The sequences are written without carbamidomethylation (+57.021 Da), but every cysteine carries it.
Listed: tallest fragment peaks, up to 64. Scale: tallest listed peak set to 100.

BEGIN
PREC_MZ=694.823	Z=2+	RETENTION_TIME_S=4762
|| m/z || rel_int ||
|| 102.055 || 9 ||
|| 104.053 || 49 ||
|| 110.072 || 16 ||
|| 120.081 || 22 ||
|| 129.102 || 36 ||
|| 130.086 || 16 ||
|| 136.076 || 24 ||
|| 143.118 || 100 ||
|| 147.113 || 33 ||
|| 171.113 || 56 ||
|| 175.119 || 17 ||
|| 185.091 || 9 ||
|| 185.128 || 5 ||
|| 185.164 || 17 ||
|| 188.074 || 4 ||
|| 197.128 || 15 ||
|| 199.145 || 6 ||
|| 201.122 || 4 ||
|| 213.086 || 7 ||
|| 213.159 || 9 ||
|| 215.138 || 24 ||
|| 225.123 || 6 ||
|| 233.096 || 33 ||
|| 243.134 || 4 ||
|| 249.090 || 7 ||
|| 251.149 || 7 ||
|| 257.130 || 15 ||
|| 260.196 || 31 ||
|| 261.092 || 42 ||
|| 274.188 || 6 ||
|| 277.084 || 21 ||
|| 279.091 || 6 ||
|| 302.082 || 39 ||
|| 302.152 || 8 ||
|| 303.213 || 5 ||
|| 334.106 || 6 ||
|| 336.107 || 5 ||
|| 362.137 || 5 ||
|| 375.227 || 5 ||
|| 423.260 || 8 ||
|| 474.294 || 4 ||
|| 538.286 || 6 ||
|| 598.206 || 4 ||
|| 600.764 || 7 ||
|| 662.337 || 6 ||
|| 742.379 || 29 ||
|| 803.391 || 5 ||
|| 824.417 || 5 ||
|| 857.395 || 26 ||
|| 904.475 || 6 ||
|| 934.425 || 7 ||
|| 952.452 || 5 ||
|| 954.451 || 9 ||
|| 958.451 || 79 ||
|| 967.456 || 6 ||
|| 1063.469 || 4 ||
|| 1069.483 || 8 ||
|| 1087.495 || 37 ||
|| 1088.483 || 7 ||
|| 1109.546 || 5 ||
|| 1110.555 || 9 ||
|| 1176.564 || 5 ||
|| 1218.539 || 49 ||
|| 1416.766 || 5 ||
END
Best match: AVMETDGFDYLK (prob. 99%)
Chemical formula: C62H93N13O21S
Calculated mass: 1387.6330 Da
Precursor neutral mass: 1387.631 Da
Order not fixed by the main ion series: A1-V2, G7-F8
Fragment assignments: 147.113 [y1 +K]; 260.196 [y2 +L]; 423.260 [y3 +Y]; 538.286 [y4 +D]; 742.379 [y6 +GF]; 857.395 [y7 +D]; 958.451 [y8 +T]; 1087.495 [y9 +E]; 1218.539 [y10 +M]; 171.113 [b2 +AV]; 302.152 [b3 +M]; 129.102 [y1-H2O]; 130.086 [y1-NH3]; 1069.483 [y9-H2O]; 600.764 [y10-H2O 2+]; 143.118 [a2]; 233.096 [ME-CO internal]; 261.092 [ME internal]; 362.137 [MET internal]; 102.055 [E immonium]; 104.053 [M immonium]; 120.081 [F immonium]; 136.076 [Y immonium]

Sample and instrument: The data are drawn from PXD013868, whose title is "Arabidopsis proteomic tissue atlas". The sample comes from Arabidopsis thaliana. Experimental condition: strain: Columbia-0; genotype: wild type. Enzyme used for proteolysis: trypsin. How were the spectra acquired? On Q Exactive HF, using HCD.